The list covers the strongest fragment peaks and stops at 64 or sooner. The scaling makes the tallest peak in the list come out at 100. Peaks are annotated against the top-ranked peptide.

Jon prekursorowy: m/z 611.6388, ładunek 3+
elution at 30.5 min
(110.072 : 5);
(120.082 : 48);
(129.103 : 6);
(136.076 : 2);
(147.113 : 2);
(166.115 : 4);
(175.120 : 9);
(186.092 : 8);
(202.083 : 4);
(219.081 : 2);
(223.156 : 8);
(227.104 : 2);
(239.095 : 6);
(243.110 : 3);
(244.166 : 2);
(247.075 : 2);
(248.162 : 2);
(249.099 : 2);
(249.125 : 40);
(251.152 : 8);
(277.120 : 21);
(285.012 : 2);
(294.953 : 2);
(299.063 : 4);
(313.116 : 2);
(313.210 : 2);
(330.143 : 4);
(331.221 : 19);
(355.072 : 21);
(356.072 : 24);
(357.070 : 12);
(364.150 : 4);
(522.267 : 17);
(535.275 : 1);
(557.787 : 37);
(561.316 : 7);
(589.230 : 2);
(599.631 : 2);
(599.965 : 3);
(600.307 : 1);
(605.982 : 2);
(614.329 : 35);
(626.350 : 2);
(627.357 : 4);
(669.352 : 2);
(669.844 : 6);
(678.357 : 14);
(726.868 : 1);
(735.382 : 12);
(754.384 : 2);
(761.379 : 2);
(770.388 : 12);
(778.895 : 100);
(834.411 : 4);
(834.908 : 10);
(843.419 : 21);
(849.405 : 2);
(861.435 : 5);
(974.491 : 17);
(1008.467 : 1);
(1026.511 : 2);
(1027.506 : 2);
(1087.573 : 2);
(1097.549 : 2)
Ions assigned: [(175.120, "y1"), (331.221, "y2"), (166.115, "y2^2"), (522.267, "y9^2"), (557.787, "y10^2"), (614.329, "y11^2"), (678.357, "y12^2"), (735.382, "y13^2"), (778.895, "y14^2"), (843.419, "y15^2"), (277.120, "b2"), (364.150, "b3"), (313.210, "y2-H2O"), (754.384, "y6-NH3"), (1097.549, "y10-NH3"), (669.352, "y12-H2O^2"), (669.844, "y12-NH3^2"), (726.868, "y13-NH3^2"), (770.388, "y14-NH3^2"), (834.411, "y15-H2O^2"), (834.908, "y15-NH3^2"), (589.230, "b5-NH3"), (249.125, "a2"), (202.083, "internal-SN"), (243.110, "internal-NQ"), (330.143, "internal-SNQ"), (120.082, "immonium F")]
Ranked matches: {"FESNQLAANSPVEDRR": "99%"}
Monoisotopic mass: 1831.8813 Da | Precursor error: +7.2 ppm | Intensity explained: 71% | Observed mass: 1831.895 Da | Order taken from the database: A8-D14

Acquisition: Sample source (organism): Homo sapiens. Protease used: trypsin. The fragmentation method was HCD.